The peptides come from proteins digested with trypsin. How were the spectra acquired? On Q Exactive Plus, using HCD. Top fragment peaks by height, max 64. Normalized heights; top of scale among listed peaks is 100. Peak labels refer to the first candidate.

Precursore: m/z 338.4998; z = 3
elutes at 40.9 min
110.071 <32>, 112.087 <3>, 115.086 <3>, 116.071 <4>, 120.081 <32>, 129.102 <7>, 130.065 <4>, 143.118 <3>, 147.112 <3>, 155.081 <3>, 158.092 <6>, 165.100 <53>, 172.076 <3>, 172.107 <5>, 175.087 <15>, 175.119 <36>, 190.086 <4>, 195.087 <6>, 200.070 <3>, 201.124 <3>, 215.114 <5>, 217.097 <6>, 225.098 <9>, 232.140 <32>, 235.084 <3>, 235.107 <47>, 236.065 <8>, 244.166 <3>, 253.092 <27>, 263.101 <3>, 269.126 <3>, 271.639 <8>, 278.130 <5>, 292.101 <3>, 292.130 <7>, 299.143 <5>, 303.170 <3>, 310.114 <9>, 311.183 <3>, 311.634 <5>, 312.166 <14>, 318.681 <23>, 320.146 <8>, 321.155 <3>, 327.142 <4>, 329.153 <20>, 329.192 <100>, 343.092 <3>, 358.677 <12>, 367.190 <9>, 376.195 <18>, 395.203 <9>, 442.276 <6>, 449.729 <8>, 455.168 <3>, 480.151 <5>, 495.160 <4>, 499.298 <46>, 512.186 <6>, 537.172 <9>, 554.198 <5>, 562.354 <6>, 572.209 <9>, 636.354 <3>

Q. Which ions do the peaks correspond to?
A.
175.119,y1 +R
232.140,y2 +G
329.192,y3 +P
165.100,y3²⁺
442.276,y4 +L
499.298,y5 +G
636.354,y6 +H
318.681,y6²⁺
376.195,y7²⁺ +D
449.729,y8²⁺ +F
263.101,b2 +DF
572.209,b5 +DHG
158.092,y1-NH3
215.114,y2-NH3
311.183,y3-H2O
312.166,y3-NH3
367.190,y7-H2O²⁺
554.198,b5-H2O
235.107,a2
155.081,internal PG
195.087,internal HG
225.098,internal DH-CO
253.092,internal DH
310.114,internal DHG
110.071,imm(H)
112.087,imm(R-NH3)
120.081,imm(F)

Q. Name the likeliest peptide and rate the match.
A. DFDHGLPGR
Reliability: secure, 99%